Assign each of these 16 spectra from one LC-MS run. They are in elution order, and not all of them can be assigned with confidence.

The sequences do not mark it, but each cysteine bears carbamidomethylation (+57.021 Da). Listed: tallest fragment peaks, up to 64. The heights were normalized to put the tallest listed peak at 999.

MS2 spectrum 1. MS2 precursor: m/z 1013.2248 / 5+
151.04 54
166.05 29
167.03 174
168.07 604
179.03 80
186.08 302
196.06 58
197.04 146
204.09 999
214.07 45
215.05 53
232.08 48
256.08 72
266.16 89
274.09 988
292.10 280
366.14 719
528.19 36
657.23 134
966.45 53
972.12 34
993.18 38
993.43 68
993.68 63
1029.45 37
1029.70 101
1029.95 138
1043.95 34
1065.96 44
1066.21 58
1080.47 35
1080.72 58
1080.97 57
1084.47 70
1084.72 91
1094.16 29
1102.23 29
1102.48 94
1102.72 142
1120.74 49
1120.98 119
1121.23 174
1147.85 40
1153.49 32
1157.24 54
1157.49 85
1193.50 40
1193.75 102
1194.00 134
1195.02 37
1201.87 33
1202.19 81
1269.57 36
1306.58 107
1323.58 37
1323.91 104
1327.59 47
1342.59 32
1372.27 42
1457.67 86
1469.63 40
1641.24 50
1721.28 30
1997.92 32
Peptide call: unknown

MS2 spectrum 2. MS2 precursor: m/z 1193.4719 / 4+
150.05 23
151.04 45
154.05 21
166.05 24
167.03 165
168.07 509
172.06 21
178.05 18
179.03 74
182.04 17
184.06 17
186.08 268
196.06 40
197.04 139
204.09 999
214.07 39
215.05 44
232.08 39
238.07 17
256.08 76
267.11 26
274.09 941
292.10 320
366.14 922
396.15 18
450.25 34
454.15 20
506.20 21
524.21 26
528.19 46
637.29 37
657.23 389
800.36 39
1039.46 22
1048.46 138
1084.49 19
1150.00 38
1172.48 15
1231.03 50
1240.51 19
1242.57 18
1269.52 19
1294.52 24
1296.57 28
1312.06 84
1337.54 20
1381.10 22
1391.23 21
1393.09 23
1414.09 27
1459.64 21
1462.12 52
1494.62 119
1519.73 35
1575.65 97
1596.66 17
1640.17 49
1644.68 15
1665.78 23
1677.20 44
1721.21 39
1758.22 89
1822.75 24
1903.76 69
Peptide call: EHEGAIYPDNTTDFQR carrying about 2878 Da of N-glycan of unsettled composition
ID confidence: 0.90
Alternatives: -
Assignments: 168.07 [ox HexNAc-2H2O] | 186.08 [ox HexNAc-H2O] | 204.09 [ox HexNAc] | 267.11 [b2] | 274.09 [ox NeuAc-H2O] | 292.10 [ox NeuAc] | 366.14 [ox HexHexNAc] | 396.15 [b3] | 450.25 [y3] | 506.20 [b5-H2O] | 524.21 [b5] | 528.19 [ox Hex2HexNAc] | 637.29 [b6] | 657.23 [ox HexHexNAcNeuAc] | 800.36 [b7] | 1048.46 [Y1^2] | 1150.00 [Y2^2] | 1231.03 [Y3^2] | 1312.06 [Y4^2] | 1393.09 [Y5^2]

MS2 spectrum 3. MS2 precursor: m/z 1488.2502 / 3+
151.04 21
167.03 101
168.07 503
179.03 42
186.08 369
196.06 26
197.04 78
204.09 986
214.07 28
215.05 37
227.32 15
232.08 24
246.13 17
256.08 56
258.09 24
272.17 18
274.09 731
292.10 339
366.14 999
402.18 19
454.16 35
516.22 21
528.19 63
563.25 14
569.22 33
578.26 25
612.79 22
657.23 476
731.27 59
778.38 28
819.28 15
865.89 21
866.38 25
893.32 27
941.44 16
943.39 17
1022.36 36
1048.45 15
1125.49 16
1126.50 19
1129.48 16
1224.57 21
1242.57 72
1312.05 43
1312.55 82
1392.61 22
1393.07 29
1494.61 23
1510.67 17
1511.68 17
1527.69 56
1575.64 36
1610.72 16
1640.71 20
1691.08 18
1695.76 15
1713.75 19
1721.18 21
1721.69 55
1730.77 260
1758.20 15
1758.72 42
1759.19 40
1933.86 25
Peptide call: CIQAN[Glycan:HexNAc6Hex7NeuAc2]YSLMENGK
ID confidence: 0.90
Alternatives: -
PTMs: an N-glycan of composition HexNAc6Hex7NeuAc2 on N5
Calculated monoisotopic mass: 4461.7226 Da
Matched intensity: 78%
Bond coverage: 4 of 12
Order not shown by the fragments: C1-Q3, A4-N5, S7-L8, M9-K13
Assignments: 168.07 [ox HexNAc-2H2O] | 186.08 [ox HexNAc-H2O] | 204.09 [ox HexNAc] | 246.13 [a2] | 274.09 [ox NeuAc-H2O] | 292.10 [ox NeuAc] | 366.14 [ox HexHexNAc] | 402.18 [b3] | 528.19 [ox Hex2HexNAc] | 578.26 [y5] | 657.23 [ox HexHexNAcNeuAc] | 778.38 [y7] | 865.89 [Y1^2] | 866.38 [Y1^2 13C] | 941.44 [y8] | 1048.45 [Y3^2] | 1126.50 [y10] | 1129.48 [Y4^2] | 1527.69 [Y0] | 1730.77 [Y1] | 1933.86 [Y2]

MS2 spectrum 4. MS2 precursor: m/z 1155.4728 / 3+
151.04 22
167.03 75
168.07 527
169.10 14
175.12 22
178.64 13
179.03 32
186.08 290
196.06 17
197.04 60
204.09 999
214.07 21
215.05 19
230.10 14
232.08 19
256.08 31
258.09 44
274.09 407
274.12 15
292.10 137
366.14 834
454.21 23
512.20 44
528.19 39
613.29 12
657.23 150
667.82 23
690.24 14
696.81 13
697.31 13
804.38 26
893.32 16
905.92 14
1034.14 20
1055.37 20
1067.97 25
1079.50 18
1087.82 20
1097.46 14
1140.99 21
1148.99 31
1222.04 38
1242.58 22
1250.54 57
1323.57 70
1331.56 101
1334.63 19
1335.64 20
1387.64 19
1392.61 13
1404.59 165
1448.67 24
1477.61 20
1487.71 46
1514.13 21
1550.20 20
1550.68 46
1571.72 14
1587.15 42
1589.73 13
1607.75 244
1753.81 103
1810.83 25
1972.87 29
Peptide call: unassigned

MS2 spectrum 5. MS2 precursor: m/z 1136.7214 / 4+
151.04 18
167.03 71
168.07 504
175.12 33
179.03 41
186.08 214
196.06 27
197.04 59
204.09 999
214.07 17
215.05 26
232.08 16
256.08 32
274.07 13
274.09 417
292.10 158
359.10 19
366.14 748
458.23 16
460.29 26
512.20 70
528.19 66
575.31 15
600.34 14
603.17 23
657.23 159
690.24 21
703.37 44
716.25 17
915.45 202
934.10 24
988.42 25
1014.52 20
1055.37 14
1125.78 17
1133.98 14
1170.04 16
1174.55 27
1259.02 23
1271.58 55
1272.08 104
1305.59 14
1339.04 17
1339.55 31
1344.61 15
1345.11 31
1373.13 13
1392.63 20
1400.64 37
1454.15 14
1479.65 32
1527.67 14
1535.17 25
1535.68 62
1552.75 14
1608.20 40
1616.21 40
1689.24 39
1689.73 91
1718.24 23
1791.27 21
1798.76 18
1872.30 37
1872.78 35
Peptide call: GLTFQQNASSMCVPDQDTAIR plus an N-glycan near 2205 Da; its composition is open
ID confidence: 0.90
Alternatives: -
Assignments: 168.07 [ox HexNAc-2H2O] | 175.12 [y1] | 186.08 [ox HexNAc-H2O] | 204.09 [ox HexNAc] | 274.09 [ox NeuAc-H2O] | 292.10 [ox NeuAc] | 366.14 [ox HexHexNAc] | 458.23 [y8^2] | 460.29 [y4] | 528.19 [ox Hex2HexNAc] | 575.31 [y5] | 657.23 [ox HexHexNAcNeuAc] | 703.37 [y6] | 915.45 [y8] | 1014.52 [y9] | 1170.04 [Y0^2] | 1174.55 [y10] | 1271.58 [Y1^2] | 1272.08 [Y1^2 13C] | 1305.59 [y11] | 1373.13 [Y2^2] | 1392.63 [y12] | 1454.15 [Y3^2] | 1479.65 [y13] | 1535.17 [Y4^2] | 1535.68 [Y4^2 13C] | 1616.21 [Y5^2]

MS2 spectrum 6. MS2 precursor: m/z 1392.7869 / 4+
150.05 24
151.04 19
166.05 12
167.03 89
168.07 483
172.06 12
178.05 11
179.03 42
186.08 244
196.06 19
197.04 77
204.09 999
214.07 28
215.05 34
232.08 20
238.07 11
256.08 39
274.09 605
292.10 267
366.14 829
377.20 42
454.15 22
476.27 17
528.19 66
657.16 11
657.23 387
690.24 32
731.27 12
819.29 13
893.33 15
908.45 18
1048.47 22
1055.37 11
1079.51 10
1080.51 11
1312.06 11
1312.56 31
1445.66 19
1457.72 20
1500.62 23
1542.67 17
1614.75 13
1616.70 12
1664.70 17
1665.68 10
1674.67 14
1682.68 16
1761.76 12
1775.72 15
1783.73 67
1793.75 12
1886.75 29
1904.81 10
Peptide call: no reliable match

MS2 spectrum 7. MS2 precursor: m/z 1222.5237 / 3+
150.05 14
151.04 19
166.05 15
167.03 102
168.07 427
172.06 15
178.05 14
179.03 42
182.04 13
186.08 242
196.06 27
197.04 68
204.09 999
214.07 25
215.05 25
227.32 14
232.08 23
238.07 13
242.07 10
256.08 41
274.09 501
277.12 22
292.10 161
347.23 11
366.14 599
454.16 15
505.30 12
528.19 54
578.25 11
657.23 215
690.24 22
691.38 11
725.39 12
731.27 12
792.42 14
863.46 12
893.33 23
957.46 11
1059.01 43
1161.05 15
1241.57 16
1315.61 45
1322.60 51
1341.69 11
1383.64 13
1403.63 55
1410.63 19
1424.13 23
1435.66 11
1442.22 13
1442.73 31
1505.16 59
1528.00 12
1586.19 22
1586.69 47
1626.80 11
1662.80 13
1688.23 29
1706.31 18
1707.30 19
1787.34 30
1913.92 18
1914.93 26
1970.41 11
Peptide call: FEVDSPVYN[Glycan:HexNAc4Hex4NeuAc1]ATWSASLK
ID confidence: 0.90
Alternatives: -
PTMs: an N-glycan of composition HexNAc4Hex4NeuAc1 on N9
Calculated monoisotopic mass: 3664.5449 Da
Matched intensity: 78%
Bond coverage: 7 of 16
Order not shown by the fragments: F1-E2, V3-S5, P6-N9, S13-A14, S15-K17
Assignments: 168.07 [ox HexNAc-2H2O] | 186.08 [ox HexNAc-H2O] | 204.09 [ox HexNAc] | 274.09 [ox NeuAc-H2O] | 277.12 [b2] | 292.10 [ox NeuAc] | 347.23 [y3] | 366.14 [ox HexHexNAc] | 505.30 [y5] | 528.19 [ox Hex2HexNAc] | 578.25 [b5] | 657.23 [ox HexHexNAcNeuAc] | 691.38 [y6] | 792.42 [y7] | 863.46 [y8] | 957.46 [Y0^2] | 1059.01 [Y1^2] | 1241.57 [Y3^2] | 1322.60 [Y4^2] | 1403.63 [Y5^2] | 1913.92 [Y0] | 1914.93 [Y0 13C]

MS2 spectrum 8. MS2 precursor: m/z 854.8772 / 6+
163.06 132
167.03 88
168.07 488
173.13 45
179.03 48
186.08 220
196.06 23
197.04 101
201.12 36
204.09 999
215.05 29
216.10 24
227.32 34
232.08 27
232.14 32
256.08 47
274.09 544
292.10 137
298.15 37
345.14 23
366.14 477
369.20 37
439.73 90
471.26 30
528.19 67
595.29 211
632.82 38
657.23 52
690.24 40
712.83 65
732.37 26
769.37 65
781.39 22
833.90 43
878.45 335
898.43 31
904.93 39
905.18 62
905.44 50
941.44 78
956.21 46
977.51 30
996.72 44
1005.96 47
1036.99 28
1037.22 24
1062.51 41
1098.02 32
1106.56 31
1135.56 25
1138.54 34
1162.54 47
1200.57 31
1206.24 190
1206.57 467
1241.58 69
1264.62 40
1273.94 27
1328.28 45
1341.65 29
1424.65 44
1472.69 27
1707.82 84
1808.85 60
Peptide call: SLGNVNFTVSAEALESQELCGTEVPSVPEHGR plus an N-glycan near 1711 Da; its composition is open
ID confidence: 0.90
Alternatives: -
Assignments: 168.07 [ox HexNAc-2H2O] | 173.13 [a2] | 186.08 [ox HexNAc-H2O] | 201.12 [b2] | 204.09 [ox HexNAc] | 216.10 [internal SQ] | 232.14 [y2] | 274.09 [ox NeuAc-H2O] | 292.10 [ox NeuAc] | 298.15 [y5^2] | 345.14 [internal ESQ] | 366.14 [ox HexHexNAc] | 369.20 [y3] | 439.73 [y8^2] | 471.26 [b5] | 528.19 [ox Hex2HexNAc] | 595.29 [y5] | 632.82 [y12^2] | 657.23 [ox HexHexNAcNeuAc] | 712.83 [y13^2] | 732.37 [b7] | 769.37 [y14^2] | 781.39 [y7] | 833.90 [y15^2] | 878.45 [y8] | 904.93 [Y1^4] | 905.18 [Y1^4 13C] | 905.44 [Y1^4 13C2] | 941.44 [y17^2] | 977.51 [y9] | 1005.96 [y18^2] | 1062.51 [y19^2] | 1098.02 [y20^2] | 1106.56 [y10] | 1138.54 [Y0^3] | 1162.54 [y21^2] | 1206.24 [Y1^3] | 1206.57 [Y1^3 13C] | 1241.58 [y23^2] | 1264.62 [y12] | 1273.94 [Y2^3] | 1341.65 [y25^2] | 1424.65 [y13] | 1808.85 [Y1^2]

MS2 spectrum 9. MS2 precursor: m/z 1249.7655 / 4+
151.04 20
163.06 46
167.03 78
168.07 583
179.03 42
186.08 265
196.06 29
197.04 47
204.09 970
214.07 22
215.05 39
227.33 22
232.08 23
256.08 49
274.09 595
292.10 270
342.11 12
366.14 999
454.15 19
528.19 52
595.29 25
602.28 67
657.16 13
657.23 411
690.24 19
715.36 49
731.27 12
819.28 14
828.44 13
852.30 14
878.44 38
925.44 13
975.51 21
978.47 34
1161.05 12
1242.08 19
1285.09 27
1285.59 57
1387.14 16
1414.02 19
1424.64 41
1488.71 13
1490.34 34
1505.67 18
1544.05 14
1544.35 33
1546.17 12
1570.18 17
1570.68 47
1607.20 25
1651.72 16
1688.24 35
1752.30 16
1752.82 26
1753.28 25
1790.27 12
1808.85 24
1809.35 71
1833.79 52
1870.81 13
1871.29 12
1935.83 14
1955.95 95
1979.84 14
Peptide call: YTGNASALFILPDQDK, glycosylated (about 3243 Da of glycan, composition uncertain)
ID confidence: 0.90
Alternatives: -
Assignments: 168.07 [ox HexNAc-2H2O] | 186.08 [ox HexNAc-H2O] | 204.09 [ox HexNAc] | 274.09 [ox NeuAc-H2O] | 292.10 [ox NeuAc] | 366.14 [ox HexHexNAc] | 528.19 [ox Hex2HexNAc] | 602.28 [y5] | 657.23 [ox HexHexNAcNeuAc] | 715.36 [y6] | 828.44 [y7] | 925.44 [b9] | 975.51 [y8] | 978.47 [Y1^2] | 1161.05 [Y3^2] | 1242.08 [Y4^2] | 1955.95 [Y1]

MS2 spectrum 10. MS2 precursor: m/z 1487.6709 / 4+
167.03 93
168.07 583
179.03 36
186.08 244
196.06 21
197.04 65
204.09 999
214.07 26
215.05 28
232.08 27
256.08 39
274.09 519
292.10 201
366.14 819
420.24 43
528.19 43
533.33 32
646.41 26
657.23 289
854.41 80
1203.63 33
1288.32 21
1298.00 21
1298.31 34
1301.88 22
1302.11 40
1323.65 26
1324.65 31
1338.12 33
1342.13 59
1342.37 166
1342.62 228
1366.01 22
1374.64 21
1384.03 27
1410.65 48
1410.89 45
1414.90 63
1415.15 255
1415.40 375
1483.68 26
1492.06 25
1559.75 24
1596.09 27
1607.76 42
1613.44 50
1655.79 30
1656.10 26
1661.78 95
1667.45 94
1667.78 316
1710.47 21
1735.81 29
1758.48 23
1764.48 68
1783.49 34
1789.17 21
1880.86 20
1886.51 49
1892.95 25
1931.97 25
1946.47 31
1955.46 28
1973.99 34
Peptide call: not identified

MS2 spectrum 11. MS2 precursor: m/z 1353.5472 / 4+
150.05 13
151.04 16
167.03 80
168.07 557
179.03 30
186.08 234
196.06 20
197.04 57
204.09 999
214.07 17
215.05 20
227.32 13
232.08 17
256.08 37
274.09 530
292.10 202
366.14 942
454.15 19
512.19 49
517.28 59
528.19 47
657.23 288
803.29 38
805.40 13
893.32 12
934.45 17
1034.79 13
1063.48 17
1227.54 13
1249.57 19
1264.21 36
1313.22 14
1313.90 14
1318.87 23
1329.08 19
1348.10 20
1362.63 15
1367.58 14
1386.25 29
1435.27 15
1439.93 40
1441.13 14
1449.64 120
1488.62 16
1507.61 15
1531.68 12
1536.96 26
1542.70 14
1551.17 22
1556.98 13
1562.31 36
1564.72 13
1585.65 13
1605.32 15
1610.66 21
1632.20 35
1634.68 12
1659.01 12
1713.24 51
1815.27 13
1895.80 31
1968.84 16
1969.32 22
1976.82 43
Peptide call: ELPGVCN[Glycan:HexNAc5Hex6Fuc1NeuAc2]ETMMALWEECKPCLK
ID confidence: 0.90
Alternatives: -
PTMs: an N-glycan of composition HexNAc5Hex6Fuc1NeuAc2 on N7
Calculated monoisotopic mass: 5410.1610 Da
Matched intensity: 81%
Bond coverage: 6 of 21
Order not shown by the fragments: E1-M10, M11-L13, C17-K18, P19-K22
Assignments: 168.07 [ox HexNAc-2H2O] | 186.08 [ox HexNAc-H2O] | 204.09 [ox HexNAc] | 274.09 [ox NeuAc-H2O] | 292.10 [ox NeuAc] | 366.14 [ox HexHexNAc] | 512.19 [ox HexHexNAcFuc] | 517.28 [y4] | 528.19 [ox Hex2HexNAc] | 657.23 [ox HexHexNAcNeuAc] | 805.40 [y6] | 934.45 [y7] | 1063.48 [y8] | 1249.57 [y9] | 1348.10 [Y0^2] | 1449.64 [Y1^2] | 1551.17 [Y2^2] | 1564.72 [y12] | 1632.20 [Y3^2] | 1713.24 [Y4^2]

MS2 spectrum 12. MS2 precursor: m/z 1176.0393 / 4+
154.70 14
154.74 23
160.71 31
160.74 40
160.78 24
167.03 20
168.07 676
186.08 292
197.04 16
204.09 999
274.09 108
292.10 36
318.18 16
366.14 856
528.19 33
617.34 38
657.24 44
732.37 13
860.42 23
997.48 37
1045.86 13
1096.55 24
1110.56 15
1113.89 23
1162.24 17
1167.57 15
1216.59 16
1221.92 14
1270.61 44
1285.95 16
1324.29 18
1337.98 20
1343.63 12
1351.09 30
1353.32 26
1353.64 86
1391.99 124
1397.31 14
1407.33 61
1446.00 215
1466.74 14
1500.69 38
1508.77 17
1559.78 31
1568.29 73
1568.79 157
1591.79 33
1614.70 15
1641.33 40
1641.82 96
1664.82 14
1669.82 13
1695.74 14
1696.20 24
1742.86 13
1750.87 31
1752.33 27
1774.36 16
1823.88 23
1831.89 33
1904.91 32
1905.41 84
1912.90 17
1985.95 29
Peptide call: EEQFNSTFRVVSVLTVVHQDWLNGK carrying about 1769 Da of N-glycan of unsettled composition
ID confidence: 0.90
Alternatives: -
Assignments: 168.07 [ox HexNAc-2H2O] | 186.08 [ox HexNAc-H2O] | 204.09 [ox HexNAc] | 318.18 [y3] | 366.14 [ox HexHexNAc] | 528.19 [ox Hex2HexNAc] | 617.34 [y5] | 732.37 [y6] | 860.42 [y7] | 997.48 [y8] | 1045.86 [Y1^3] | 1096.55 [y9] | 1162.24 [Y2+Fuc^3] | 1167.57 [Y3^3] | 1466.74 [Y0^2] | 1568.29 [Y1^2] | 1568.79 [Y1^2 13C] | 1641.33 [Y1+Fuc^2] | 1669.82 [Y2^2] | 1742.86 [Y2+Fuc^2] | 1831.89 [Y4^2] | 1912.90 [Y5^2]

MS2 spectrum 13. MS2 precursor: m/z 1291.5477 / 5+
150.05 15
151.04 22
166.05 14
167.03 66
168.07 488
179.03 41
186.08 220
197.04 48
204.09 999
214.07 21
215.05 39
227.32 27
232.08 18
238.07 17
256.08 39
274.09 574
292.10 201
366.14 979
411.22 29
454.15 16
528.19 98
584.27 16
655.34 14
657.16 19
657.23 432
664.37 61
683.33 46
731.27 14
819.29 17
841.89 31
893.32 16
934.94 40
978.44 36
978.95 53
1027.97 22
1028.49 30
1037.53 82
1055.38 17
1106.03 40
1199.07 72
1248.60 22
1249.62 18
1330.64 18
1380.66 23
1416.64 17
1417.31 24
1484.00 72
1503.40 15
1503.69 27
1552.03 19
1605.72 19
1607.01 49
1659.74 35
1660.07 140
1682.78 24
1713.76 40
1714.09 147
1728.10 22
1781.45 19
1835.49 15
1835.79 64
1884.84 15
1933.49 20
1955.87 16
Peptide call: GDSGGPLVCMDANN[Glycan:HexNAc4Hex5NeuAc2]VTYVWGVVSWGENCGKPEFPGVYTK selected as M+2
ID confidence: 0.90
Alternatives: -
PTMs: an N-glycan of composition HexNAc4Hex5NeuAc2 on N14
Calculated monoisotopic mass: 6450.6959 Da
Matched intensity: 86%
Bond coverage: 13 of 38
Order not shown by the fragments: G1-L7, C9-V15, T16-Y17, G20-V21, G25-K30, P31-F33, P34-V36, Y37-K39
Assignments: 168.07 [ox HexNAc-2H2O] | 186.08 [ox HexNAc-H2O] | 204.09 [ox HexNAc] | 274.09 [ox NeuAc-H2O] | 292.10 [ox NeuAc] | 366.14 [ox HexHexNAc] | 411.22 [y3] | 528.19 [ox Hex2HexNAc] | 584.27 [b7] | 655.34 [a8] | 657.23 [ox HexHexNAcNeuAc] | 664.37 [y6] | 683.33 [b8] | 841.89 [y15^2] | 934.94 [y16^2] | 978.44 [y17^2] | 978.95 [y17^2 13C] | 1027.97 [y18^2] | 1037.53 [y9] | 1106.03 [y20^2] | 1199.07 [y21^2] | 1248.60 [y22^2] | 1380.66 [y24^2] | 1484.00 [Y1^3] | 1605.72 [b30^2] | 1659.74 [Y4^3] | 1660.07 [Y4^3 13C] | 1682.78 [y15] | 1713.76 [Y5^3] | 1714.09 [Y5^3 13C] | 1955.87 [y17]

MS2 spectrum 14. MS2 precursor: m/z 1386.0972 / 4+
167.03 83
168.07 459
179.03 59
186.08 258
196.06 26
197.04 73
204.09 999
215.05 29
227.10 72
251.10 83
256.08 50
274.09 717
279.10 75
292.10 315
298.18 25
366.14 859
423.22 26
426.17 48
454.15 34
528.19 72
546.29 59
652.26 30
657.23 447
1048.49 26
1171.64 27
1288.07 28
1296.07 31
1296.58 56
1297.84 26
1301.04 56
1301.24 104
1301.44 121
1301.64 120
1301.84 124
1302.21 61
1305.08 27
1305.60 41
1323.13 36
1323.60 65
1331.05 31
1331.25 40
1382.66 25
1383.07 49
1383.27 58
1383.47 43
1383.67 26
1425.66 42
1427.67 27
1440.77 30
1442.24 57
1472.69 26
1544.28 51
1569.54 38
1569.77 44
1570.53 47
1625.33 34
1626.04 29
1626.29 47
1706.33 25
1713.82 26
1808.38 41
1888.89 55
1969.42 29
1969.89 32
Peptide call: none found

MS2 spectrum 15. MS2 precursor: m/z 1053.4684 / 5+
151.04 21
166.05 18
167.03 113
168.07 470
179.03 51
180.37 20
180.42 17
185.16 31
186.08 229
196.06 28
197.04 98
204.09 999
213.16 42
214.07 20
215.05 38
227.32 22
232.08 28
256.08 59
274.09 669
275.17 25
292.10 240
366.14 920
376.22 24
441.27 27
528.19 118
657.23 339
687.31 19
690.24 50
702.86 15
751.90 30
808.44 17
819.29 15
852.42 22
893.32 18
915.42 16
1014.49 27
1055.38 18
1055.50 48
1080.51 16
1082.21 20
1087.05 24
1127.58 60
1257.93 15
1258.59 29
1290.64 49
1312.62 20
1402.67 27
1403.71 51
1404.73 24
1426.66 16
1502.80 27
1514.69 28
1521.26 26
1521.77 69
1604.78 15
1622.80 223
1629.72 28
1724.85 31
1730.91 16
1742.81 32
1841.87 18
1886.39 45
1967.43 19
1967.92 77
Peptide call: IVLDPSGSMNIYLVLDGSDSIGASNFTGAK carrying about 2222 Da of N-glycan of unsettled composition
ID confidence: 0.90
Alternatives: -
Assignments: 168.07 [ox HexNAc-2H2O] | 185.16 [a2] | 186.08 [ox HexNAc-H2O] | 204.09 [ox HexNAc] | 213.16 [b2] | 274.09 [ox NeuAc-H2O] | 275.17 [y3] | 292.10 [ox NeuAc] | 366.14 [ox HexHexNAc] | 376.22 [y4] | 441.27 [b4] | 528.19 [ox Hex2HexNAc] | 657.23 [ox HexHexNAcNeuAc] | 852.42 [y9] | 1014.49 [b10] | 1082.21 [Y1^3] | 1127.58 [b11] | 1257.93 [Y4^3] | 1290.64 [b12] | 1426.66 [y15] | 1502.80 [b14] | 1521.26 [Y0^2] | 1521.77 [Y0^2 13C] | 1622.80 [Y1^2] | 1730.91 [b16] | 1886.39 [Y4^2] | 1967.43 [Y5^2] | 1967.92 [Y5^2 13C]

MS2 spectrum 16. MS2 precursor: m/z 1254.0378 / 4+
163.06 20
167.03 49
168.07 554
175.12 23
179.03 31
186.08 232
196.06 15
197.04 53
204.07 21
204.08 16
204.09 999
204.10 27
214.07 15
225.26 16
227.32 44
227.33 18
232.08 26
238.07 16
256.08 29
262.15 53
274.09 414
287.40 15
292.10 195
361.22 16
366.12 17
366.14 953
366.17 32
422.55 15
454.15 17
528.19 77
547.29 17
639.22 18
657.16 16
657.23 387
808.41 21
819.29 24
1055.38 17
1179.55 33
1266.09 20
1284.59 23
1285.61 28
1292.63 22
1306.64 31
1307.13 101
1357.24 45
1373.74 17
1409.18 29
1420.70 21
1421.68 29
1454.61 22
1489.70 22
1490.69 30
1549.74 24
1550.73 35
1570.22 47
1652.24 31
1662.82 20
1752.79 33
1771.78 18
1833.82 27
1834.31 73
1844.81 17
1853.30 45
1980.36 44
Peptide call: MLN[Glycan:HexNAc5Hex8NeuAc1]TSSLLEQLNEQFNWVSR selected as M+1
ID confidence: 0.90
Alternatives: -
PTMs: an N-glycan of composition HexNAc5Hex8NeuAc1 on N3
Calculated monoisotopic mass: 5011.0943 Da
Matched intensity: 79%
Bond coverage: 10 of 19
Order not shown by the fragments: M1-L7, N12-Q14, F15-N16
Assignments: 168.07 [ox HexNAc-2H2O] | 175.12 [y1] | 186.08 [ox HexNAc-H2O] | 204.09 [ox HexNAc] | 262.15 [y2] | 274.09 [ox NeuAc-H2O] | 292.10 [ox NeuAc] | 361.22 [y3] | 366.14 [ox HexHexNAc] | 528.19 [ox Hex2HexNAc] | 547.29 [y4] | 657.23 [ox HexHexNAcNeuAc] | 808.41 [y6] | 1179.55 [y9] | 1292.63 [y10] | 1306.64 [Y1^2] | 1307.13 [Y1^2 13C] | 1420.70 [y11] | 1549.74 [y12] | 1550.73 [y12 13C] | 1570.22 [Y4^2] | 1662.82 [y13]

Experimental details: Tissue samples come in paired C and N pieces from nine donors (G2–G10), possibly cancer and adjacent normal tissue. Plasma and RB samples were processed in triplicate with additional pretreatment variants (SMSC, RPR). Sample conditions: material: plasma. The protease here was trypsin. The peptide ions were fragmented by HCD.